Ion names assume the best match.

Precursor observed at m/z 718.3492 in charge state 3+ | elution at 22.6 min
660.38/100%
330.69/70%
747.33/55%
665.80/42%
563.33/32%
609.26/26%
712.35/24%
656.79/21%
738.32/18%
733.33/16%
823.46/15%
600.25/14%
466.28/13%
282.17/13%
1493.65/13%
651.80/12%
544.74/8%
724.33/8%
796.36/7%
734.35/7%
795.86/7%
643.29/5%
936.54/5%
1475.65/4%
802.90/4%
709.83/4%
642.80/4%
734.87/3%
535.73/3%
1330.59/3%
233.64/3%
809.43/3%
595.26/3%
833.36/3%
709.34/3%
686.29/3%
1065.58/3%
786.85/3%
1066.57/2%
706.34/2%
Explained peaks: y4^2 = 233.64; y5^2 = 282.17; y6^2 = 330.69; y4 = 466.28; b9-18^2 = 535.73; b9^2 = 544.74; y5 = 563.33; b10-18^2 = 600.25; b10^2 = 609.26; b11-18^2 = 656.79; y6 = 660.38; b11^2 = 665.80; b6 = 686.29; p-18^3 = 712.35; b12-18^2 = 738.32; b12^2 = 747.33; b13-18^2 = 786.85; b13^2 = 795.86; b13^2 M+1 = 796.36; y13^2 = 802.90; y8 = 936.54; y9 = 1065.58; b11 = 1330.59; b12-18 = 1475.65; b12 = 1493.65
Best candidate: ESGFQHHHQELYPPPPPR, highly likely, 90%
Mods: none | Elemental formula: C98H137N29O27 | Mass error: +0.9 ppm | Matched intensity: 85% | Bonds covered: 8 of 17 | Order not shown by the fragments: E1-Q5, H7-Q9, P15-R18

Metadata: Recorded for this sample: run type: standard. Fragmentation method: HCD. These are synthetic peptides, not a digest.